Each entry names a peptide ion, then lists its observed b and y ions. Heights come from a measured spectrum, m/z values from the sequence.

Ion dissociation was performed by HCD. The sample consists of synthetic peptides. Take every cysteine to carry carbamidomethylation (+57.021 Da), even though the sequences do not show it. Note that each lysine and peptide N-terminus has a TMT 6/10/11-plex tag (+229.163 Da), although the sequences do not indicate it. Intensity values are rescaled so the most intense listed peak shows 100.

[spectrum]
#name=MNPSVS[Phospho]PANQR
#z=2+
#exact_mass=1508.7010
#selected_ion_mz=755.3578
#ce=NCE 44
175.119,"83.0" y1
303.178,"19.0" y2
361.211,"81.0" b1
417.220,"13.0" y3
475.254,"100.0" b2
572.306,"9.0" b3
585.310,"70.0" y5
659.338,"35.0" b4
758.407,"9.0" b5

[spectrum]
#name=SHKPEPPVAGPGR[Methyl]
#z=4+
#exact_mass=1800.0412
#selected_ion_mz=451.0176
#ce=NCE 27
172.108,"6.0" y3^2
189.135,"3.0" y1
236.137,"2.0" y5^2
246.156,"2.0" y2
303.529,"1.0" b4^3
317.202,"1.0" b1
334.198,"6.0" y7^2
343.209,"8.0" y3
346.543,"14.0" b5^3
378.894,"100.0" b6^3
382.724,"28.0" y8^2
400.230,"20.0" y4
406.263,"38.0" b3^2
411.245,"18.0" b7^3
444.268,"12.0" b8^3
447.246,"3.0" y9^2
467.947,"3.0" b9^3
471.267,"51.0" y5
519.311,"49.0" b5^2
567.837,"13.0" b6^2
570.336,"9.0" y6
665.898,"8.0" b8^2
667.389,"17.0" y7
701.416,"2.0" b9^2
729.927,"1.0" b10^2
764.441,"3.0" y8

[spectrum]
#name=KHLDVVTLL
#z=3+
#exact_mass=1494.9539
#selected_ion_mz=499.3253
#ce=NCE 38
132.102,"10.0" y1
245.186,"5.0" y2
362.747,"6.0" b2^2
419.289,"6.0" b3^2
476.803,"100.0" b4^2
526.337,"52.0" b5^2
575.871,"33.0" b6^2
587.428,"2.0" b1
626.395,"11.0" b7^2

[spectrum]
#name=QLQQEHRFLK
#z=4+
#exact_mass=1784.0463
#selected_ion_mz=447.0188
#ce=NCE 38
120.081,"6.4" Imm-F
310.534,"3.8" y5^3
358.229,"100.0" b1
376.276,"68.0" y1
396.768,"9.0" y4^2
432.905,"2.6" b8^3
465.298,"46.1" y5^2
471.313,"46.1" b2
489.360,"12.8" y2
529.819,"25.6" y6^2
593.848,"33.3" y7^2
599.371,"15.4" b3
636.428,"14.1" y3
648.854,"5.1" b8^2
657.878,"6.4" y8^2

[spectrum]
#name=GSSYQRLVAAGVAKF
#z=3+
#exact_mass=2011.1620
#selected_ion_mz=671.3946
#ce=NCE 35
166.086,"10.0" y1
287.192,"13.0" b1
374.224,"12.0" b2
454.743,"96.0" b6^2
461.256,"30.0" b3
511.285,"17.0" b7^2
523.344,"46.0" y2
560.819,"26.0" b8^2
594.381,"79.0" y3
596.338,"33.0" b9^2
624.319,"59.0" b4
630.903,"10.0" y10^2
631.856,"26.0" b10^2
660.367,"42.0" b11^2
693.450,"23.0" y4
694.932,"5.0" y11^2
709.901,"33.0" b12^2
745.420,"27.0" b13^2
750.471,"68.0" y5
752.378,"22.0" b5
776.464,"6.0" y12^2
819.980,"6.0" y13^2
821.508,"55.0" y6
863.496,"15.0" y14^2
892.545,"100.0" y7
991.614,"25.0" y8
1104.698,"23.0" y9
1120.631,"5.0" b8
1262.705,"6.0" b10
1489.832,"5.0" b13